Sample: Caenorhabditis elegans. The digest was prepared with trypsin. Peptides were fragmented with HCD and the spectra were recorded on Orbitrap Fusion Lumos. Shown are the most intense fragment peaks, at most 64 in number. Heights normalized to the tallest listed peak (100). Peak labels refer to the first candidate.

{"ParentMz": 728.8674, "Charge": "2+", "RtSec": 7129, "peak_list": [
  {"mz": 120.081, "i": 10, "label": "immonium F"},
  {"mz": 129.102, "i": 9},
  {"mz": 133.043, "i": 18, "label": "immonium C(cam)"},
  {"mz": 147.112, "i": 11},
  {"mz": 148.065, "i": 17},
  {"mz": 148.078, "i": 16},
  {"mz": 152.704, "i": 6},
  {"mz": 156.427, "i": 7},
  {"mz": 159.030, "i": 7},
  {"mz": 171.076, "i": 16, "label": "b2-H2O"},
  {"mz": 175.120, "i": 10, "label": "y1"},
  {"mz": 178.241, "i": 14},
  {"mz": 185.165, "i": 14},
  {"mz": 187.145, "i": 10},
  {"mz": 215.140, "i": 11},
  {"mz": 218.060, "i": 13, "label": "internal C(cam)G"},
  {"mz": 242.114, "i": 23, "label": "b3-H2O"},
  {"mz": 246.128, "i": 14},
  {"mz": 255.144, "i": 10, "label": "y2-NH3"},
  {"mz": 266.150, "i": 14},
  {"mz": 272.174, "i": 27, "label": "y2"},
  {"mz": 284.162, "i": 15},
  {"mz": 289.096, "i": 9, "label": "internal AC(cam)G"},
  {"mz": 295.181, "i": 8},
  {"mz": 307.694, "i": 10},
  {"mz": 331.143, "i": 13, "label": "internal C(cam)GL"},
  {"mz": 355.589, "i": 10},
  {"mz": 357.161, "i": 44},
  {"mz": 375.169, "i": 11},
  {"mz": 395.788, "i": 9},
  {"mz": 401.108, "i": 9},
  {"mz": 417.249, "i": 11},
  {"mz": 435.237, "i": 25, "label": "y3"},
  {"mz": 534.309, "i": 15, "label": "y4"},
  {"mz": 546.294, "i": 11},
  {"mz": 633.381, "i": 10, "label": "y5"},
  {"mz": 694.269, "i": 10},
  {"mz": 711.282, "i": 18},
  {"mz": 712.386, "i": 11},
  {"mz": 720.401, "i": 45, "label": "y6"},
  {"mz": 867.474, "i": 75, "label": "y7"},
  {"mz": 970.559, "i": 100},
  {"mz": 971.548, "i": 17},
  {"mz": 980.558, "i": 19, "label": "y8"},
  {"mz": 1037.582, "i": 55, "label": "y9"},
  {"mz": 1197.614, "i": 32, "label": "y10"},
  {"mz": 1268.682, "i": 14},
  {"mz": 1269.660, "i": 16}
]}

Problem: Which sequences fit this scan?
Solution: TSAC(cam)GLFSVVYPR
Estimated confidence: secure, 99%
Other candidates: none in contention

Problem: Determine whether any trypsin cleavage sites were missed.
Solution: Missed cleavages: none.